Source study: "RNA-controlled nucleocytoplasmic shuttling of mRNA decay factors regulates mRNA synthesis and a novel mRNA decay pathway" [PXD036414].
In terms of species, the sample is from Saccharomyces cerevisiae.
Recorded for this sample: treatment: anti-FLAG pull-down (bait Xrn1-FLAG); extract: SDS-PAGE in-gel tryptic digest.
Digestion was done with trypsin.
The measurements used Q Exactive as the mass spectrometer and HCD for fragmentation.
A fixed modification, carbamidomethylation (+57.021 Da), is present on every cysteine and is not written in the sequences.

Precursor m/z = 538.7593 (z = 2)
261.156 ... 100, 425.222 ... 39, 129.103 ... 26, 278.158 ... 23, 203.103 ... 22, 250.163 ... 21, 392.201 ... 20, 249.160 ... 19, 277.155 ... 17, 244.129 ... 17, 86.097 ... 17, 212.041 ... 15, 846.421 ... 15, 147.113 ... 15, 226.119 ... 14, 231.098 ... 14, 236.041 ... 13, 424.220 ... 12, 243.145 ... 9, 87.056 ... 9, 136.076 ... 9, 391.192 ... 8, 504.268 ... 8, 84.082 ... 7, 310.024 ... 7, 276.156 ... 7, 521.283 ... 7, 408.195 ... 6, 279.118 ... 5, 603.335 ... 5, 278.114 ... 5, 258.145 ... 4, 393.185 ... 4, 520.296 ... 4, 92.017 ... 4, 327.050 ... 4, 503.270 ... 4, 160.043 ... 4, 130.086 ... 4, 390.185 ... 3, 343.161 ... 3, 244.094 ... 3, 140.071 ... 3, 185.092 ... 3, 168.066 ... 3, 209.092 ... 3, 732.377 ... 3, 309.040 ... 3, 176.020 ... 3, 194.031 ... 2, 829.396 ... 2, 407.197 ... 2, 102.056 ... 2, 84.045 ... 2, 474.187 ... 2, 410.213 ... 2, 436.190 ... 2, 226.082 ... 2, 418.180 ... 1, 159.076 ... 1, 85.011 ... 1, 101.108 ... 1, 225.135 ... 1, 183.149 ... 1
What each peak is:
147.113: y1
276.156: y2
504.268: y4
603.335: y5
732.377: y6
846.421: y7
231.098: b2
474.187: b4
129.103: y1-H2O
130.086: y1-NH3
258.145: y2-H2O
829.396: y7-NH3
203.103: a2
84.045: imm(E-H2O)
84.082: imm(K-NH3)
86.097: imm(L/I)
87.056: imm(N)
101.108: imm(K)
102.056: imm(E)
Top hit: TENEVLDEK
P(correct): 0.99
Formula: C44H73N11O20
Theoretical neutral mass: 1075.5033 Da
Matched intensity: 28%
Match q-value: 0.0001
Taxon: Saccharomyces cerevisiae
Measured neutral mass: 1075.504 Da
Residues whose order the peaks leave open: T1-E2, L6-D7